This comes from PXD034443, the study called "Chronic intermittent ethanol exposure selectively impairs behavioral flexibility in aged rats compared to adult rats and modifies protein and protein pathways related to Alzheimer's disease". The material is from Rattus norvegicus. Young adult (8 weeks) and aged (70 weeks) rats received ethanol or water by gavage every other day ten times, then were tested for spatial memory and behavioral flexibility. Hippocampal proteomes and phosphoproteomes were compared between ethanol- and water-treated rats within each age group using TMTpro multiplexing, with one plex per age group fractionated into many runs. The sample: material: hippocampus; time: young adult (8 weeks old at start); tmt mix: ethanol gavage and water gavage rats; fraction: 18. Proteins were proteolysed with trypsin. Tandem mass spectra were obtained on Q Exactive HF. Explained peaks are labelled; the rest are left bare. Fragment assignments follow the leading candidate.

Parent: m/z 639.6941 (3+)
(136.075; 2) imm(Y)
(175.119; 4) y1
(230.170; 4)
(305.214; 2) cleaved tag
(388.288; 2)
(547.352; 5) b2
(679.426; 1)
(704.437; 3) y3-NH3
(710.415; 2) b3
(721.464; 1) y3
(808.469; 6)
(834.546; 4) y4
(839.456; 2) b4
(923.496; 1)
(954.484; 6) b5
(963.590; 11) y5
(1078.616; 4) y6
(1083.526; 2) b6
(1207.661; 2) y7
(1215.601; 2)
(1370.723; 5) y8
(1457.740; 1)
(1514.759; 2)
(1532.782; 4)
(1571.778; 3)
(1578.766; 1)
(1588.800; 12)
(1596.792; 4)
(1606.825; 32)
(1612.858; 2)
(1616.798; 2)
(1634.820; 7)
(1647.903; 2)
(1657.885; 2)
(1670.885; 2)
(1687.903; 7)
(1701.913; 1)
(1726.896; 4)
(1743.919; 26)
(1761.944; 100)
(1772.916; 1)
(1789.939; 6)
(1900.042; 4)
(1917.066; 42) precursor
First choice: NK[TMTpro]YEDEINK[TMTpro]R [high, 99%]
Molecular formula: C71[13C]14H139N19[15N]4O26
Theoretical neutral mass: 1916.0613 Da
Precursor error: -0.4 ppm
Share of listed intensity explained: 29%
Bonds covered: 7 of 9
Observed mass: 1916.060 Da
Residues the ladder does not order: N1-K2, N8-K9